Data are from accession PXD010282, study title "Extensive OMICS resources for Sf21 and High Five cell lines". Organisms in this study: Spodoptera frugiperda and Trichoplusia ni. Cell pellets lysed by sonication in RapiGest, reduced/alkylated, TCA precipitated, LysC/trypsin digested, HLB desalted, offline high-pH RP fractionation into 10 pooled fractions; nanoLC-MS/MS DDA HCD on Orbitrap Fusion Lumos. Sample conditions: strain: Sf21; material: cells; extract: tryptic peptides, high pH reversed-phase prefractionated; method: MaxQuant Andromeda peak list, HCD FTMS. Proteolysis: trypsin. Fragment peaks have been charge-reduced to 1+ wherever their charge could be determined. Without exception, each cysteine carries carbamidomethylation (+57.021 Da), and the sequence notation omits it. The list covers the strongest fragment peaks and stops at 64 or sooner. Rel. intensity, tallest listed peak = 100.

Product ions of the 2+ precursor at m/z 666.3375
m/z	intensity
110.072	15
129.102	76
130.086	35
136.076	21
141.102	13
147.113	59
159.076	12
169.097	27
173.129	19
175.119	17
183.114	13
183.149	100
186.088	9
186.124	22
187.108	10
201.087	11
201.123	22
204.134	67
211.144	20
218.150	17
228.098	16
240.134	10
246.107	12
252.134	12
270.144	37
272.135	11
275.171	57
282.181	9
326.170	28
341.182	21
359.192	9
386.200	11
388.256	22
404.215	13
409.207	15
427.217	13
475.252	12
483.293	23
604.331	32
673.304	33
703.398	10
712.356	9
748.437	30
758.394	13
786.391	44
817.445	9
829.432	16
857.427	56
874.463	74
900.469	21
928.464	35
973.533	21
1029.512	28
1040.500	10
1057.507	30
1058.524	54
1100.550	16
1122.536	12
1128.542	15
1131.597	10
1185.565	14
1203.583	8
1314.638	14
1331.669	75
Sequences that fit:
1. RDWSQLAAEAGK, probability 99%
Chemical formula: C57H90N18O19 | Precursor mass error: -1.9 ppm | Explained intensity: 53% | Backbone bonds with an ion: 9 of 11
Assigned peaks:
- 129.102: y1-H2O
- 130.086: y1-NH3
- 147.113: y1
- 186.124: y2-H2O
- 187.108: y2-NH3
- 204.134: y2
- 272.135: b2
- 275.171: y3
- 386.200: y4-H2O
- 404.215: y4
- 475.252: y5
- 673.304: b5
- 758.394: a6
- 786.391: b6
- 829.432: a7
- 857.427: b7
- 874.463: y9
- 900.469: a8
- 928.464: b8
- 1029.512: a9
- 1057.507: b9
- 1100.550: a10
- 1128.542: b10
- 1185.565: b11
- 1331.669: precursor